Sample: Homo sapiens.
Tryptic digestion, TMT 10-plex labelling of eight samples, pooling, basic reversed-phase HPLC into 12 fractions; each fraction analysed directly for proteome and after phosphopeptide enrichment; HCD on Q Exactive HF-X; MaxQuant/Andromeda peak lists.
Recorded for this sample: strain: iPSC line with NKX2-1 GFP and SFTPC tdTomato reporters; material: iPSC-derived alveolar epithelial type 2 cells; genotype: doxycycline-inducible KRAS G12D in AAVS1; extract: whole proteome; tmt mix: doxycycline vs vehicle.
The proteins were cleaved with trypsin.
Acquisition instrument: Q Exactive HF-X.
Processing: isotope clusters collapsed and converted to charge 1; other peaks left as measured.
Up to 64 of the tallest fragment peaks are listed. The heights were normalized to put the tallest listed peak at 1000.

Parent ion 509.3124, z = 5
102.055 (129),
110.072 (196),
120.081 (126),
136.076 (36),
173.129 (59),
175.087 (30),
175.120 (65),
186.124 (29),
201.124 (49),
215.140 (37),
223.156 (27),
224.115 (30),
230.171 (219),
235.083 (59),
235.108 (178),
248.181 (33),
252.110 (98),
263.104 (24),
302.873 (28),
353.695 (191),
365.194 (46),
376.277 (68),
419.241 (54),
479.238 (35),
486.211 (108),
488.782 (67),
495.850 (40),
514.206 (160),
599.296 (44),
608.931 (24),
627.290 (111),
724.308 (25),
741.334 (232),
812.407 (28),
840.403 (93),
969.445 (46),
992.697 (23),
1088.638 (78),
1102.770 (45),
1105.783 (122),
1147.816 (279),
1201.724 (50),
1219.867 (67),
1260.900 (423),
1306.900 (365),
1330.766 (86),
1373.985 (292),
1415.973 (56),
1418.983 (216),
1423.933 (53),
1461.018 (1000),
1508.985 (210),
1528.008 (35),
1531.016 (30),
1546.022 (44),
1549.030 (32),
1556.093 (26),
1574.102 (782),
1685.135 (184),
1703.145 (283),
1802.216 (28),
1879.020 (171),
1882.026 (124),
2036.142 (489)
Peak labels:
376.277	y1 +K(tmt)
1147.816	y4 +GK(tmt)K(tmt)
1260.900	y5 +L
1373.985	y6 +L
1461.018	y7 +S
1574.102	y8 +L
1703.145	y9 +E
1802.216	y10 +V
263.104	b2 +DF
514.206	b4 +NH
627.290	b5 +I
741.334	b6 +N
840.403	b7 +V
969.445	b8 +E
1556.093	y8-H2O
1685.135	y9-H2O
724.308	b6-NH3
235.108	a2
486.211	a4
599.296	a5
812.407	a7
173.129	LS-CO internal
201.124	LS internal
224.115	NH-CO internal
252.110	NH internal
365.194	NHI internal
479.238	NHIN internal
102.055	immonium E
110.072	immonium H
120.081	immonium F
230.171	intact tag
Candidate sequences:
1) DFNHINVELSLLGK(tmt)K(tmt)K(tmt) (confidence 0.99)
PTMs: a TMT 6/10/11-plex tag on K14, a TMT 6/10/11-plex tag on K15 and a TMT 6/10/11-plex tag on K16; Mass error: +0.2 ppm; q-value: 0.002; Protein match: Large ribosomal subunit protein uL6 (RPL9, P32969); Location: 37-52